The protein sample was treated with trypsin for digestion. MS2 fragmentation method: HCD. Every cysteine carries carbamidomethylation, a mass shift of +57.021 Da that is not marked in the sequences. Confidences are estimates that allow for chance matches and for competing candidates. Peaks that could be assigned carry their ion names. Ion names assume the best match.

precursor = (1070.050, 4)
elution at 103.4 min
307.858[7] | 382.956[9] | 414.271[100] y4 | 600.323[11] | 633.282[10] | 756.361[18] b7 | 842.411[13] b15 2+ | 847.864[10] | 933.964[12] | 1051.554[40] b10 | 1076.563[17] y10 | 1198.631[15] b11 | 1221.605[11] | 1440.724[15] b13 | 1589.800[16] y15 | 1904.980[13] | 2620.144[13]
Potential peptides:
  AAIRDDNPVVFLENEILYGQSFPVGDEVLSDDFVVPIGK: toss-up